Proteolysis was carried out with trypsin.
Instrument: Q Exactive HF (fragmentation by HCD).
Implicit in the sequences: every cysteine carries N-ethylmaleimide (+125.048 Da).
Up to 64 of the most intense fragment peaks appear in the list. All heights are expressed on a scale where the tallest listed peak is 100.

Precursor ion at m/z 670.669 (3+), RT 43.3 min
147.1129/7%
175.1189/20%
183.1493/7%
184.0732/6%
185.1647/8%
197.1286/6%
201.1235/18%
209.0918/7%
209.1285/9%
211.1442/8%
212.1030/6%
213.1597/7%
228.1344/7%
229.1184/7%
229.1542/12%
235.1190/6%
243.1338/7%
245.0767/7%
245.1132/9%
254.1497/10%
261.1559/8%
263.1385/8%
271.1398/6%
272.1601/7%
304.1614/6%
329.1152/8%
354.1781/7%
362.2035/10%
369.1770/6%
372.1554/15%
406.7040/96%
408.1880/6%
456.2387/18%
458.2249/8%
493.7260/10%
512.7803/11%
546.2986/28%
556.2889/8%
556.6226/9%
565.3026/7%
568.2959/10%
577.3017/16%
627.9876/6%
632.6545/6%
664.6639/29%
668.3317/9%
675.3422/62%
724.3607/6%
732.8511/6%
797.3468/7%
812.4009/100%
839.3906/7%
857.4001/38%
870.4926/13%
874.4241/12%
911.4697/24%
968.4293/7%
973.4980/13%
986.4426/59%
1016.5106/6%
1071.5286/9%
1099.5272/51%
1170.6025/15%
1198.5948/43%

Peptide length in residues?
The peptide is 15 residues long.

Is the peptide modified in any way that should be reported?
Yes, list a diglycine remnant of ubiquitin on K13.

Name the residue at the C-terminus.
Arginine, symbol R.

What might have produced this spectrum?
EVDRLEDELVHEK(gg)ER
Est. probability: 99%

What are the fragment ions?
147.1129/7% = ?
175.1189/20% = y_1
183.1493/7% = ?
184.0732/6% = ?
185.1647/8% = internal LV-CO
197.1286/6% = ?
201.1235/18% = a_2
209.0918/7% = ?
209.1285/9% = ?
211.1442/8% = ?
212.1030/6% = ?
213.1597/7% = internal LV
228.1344/7% = ?
229.1184/7% = b_2
229.1542/12% = ?
235.1190/6% = ?
243.1338/7% = internal LE
245.0767/7% = internal ED
245.1132/9% = ?
254.1497/10% = ?
261.1559/8% = ?
263.1385/8% = ?
271.1398/6% = ?
272.1601/7% = ?
304.1614/6% = y_2
329.1152/8% = ?
354.1781/7% = ?
362.2035/10% = ?
369.1770/6% = ?
372.1554/15% = ?
406.7040/96% = y_5(2+)
408.1880/6% = ?
456.2387/18% = y_6(2+)
458.2249/8% = ?
493.7260/10% = b_8(2+)
512.7803/11% = y_7(2+)
546.2986/28% = y_3
556.2889/8% = y_12(3+)
556.6226/9% = y_12(3+)+i
565.3026/7% = ?
568.2959/10% = y_8-H2O(2+)
577.3017/16% = y_8(2+)
627.9876/6% = ?
632.6545/6% = ?
664.6639/29% = precursor-H2O(3+)
668.3317/9% = b_11(2+)
675.3422/62% = y_4
724.3607/6% = b_6-H2O
732.8511/6% = b_12(2+)
797.3468/7% = ?
812.4009/100% = y_5
839.3906/7% = b_7-H2O
857.4001/38% = b_7
870.4926/13% = ?
874.4241/12% = ?
911.4697/24% = y_6
968.4293/7% = b_8-H2O
973.4980/13% = ?
986.4426/59% = b_8
1016.5106/6% = ?
1071.5286/9% = a_9
1099.5272/51% = b_9
1170.6025/15% = a_10
1198.5948/43% = b_10